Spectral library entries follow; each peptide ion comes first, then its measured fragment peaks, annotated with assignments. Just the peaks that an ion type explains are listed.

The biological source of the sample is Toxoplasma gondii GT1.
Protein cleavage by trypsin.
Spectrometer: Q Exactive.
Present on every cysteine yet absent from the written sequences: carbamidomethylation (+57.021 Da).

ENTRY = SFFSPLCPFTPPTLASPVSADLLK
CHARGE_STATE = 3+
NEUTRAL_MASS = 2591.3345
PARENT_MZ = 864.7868
Product m/z | INTENSITY | assignment
183.149 | 89 | int. PL-CO
207.113 | 320 | a2+
211.145 | 100 | int. PL
217.134 | 72 | int. PF-CO
235.108 | 330 | b2+
245.128 | 66 | int. PF
278.150 | 133 | int. TPP-H2O
296.160 | 120 | int. TPP
328.165 | 59 | int. PFT-H2O
346.177 | 111 | int. PFT
371.174 | 274 | int. PLC
373.280 | 102 | y3+
382.174 | 138 | b3+
405.160 | 63 | int. CPF
409.244 | 94 | int. PPTL
421.753 | 123 | y8++
458.206 | 83 | int. SPLC
469.206 | 88 | b4+
480.283 | 129 | int. PPTLA
488.310 | 74 | y4+
567.317 | 132 | int. PPTLAS
583.308 | 76 | int. PVSADL
646.375 | 232 | y6+
679.344 | 65 | b6+
695.901 | 174 | y14-H2O++
696.397 | 191 | y14-NH3++
704.905 | 999 | y14++
716.343 | 99 | int. PLCPFT
745.450 | 85 | y7+
821.361 | 101 | b7-H2O+
839.376 | 170 | b7+
842.500 | 690 | y8+
929.530 | 487 | y9+
1000.564 | 347 | y10+
1113.659 | 111 | y11+
1166.531 | 78 | b10-H2O+
1184.542 | 183 | b10+
1214.698 | 93 | y12+
1311.757 | 213 | y13+
1390.794 | 97 | y14-H2O+
1408.803 | 289 | y14+
Assignment confidence: 0.99

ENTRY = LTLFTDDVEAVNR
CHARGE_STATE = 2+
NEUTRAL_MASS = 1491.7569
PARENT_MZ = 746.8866
Product m/z | INTENSITY | assignment
120.081 | 263 | F immonium
175.118 | 120 | y1+
187.143 | 242 | a2+
197.128 | 271 | b2-H2O+
215.139 | 297 | b2+
221.128 | 33 | int. FT-CO
233.164 | 186 | int. LF-CO
249.122 | 36 | int. FT
261.159 | 100 | int. LF
272.135 | 25 | y2-NH3+
289.162 | 75 | y2+
310.212 | 469 | b3-H2O+
328.223 | 50 | b3+
332.106 | 23 | int. TDD
344.195 | 37 | y6++
362.207 | 73 | int. TLF
388.231 | 71 | y3+
459.267 | 245 | y4+
479.175 | 31 | int. FTDD
570.298 | 25 | y5-H2O+
574.269 | 88 | y10-H2O++
588.308 | 293 | y5+
630.815 | 43 | y11-H2O++
687.374 | 285 | y6+
802.402 | 303 | y7+
917.429 | 427 | y8+
1000.463 | 45 | y9-H2O+
1001.450 | 51 | y9-NH3+
1018.477 | 999 | y9+
1147.526 | 84 | y10-H2O+
1165.544 | 713 | y10+
1278.626 | 247 | y11+
Assignment confidence: 0.99

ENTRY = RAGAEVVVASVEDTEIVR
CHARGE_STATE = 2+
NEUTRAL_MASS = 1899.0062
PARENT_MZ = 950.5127
Product m/z | INTENSITY | assignment
157.109 | 72 | y1-H2O+
175.119 | 415 | y1+
387.271 | 184 | y3+
485.247 | 178 | b5+
617.362 | 831 | y5+
683.388 | 73 | b7+
683.858 | 70 | b14-H2O++
732.390 | 155 | y6+
782.451 | 89 | b8+
853.490 | 79 | b9+
942.001 | 999 | precursor-NH3++
1047.541 | 98 | y9+
1168.633 | 114 | b12+
1283.660 | 726 | b13+
1415.774 | 138 | y13+
1513.758 | 164 | b15+
1725.916 | 141 | b17+
1726.896 | 97 | y17-NH3+
1743.897 | 90 | y17+
Assignment confidence: 0.99

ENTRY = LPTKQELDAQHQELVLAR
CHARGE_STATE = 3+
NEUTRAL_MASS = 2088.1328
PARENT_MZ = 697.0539
Product m/z | INTENSITY | assignment
175.119 | 999 | y1+
183.149 | 307 | a2+
483.288 | 443 | y8++
571.389 | 333 | y5+
659.358 | 705 | y17+++
687.881 | 511 | y12-H2O++
700.438 | 711 | y6+
761.395 | 324 | y13++
816.429 | 298 | b14++
816.928 | 536 | y14-NH3++
825.426 | 317 | y14++
828.498 | 975 | y7+
889.477 | 307 | y15++
939.999 | 469 | y16++
965.561 | 504 | y8+
Assignment confidence: 0.99

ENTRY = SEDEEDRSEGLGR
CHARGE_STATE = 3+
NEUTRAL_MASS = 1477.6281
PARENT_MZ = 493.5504
Product m/z | INTENSITY | assignment
102.055 | 74 | E immonium
158.092 | 45 | y1-NH3+
175.119 | 141 | y1+
189.087 | 358 | a2+
199.071 | 39 | b2-H2O+
217.082 | 207 | b2+
232.141 | 34 | y2+
245.076 | 44 | int. ED
387.713 | 136 | y7++
402.247 | 87 | y4+
445.227 | 169 | y8++
509.750 | 157 | y9++
565.266 | 72 | y10-H2O++
574.269 | 272 | y10++
618.324 | 34 | y6+
622.777 | 40 | y11-H2O++
623.276 | 65 | y11-NH3++
631.783 | 999 | y11++
687.293 | 105 | y12-H2O++
696.306 | 79 | y12++
Assignment confidence: 0.99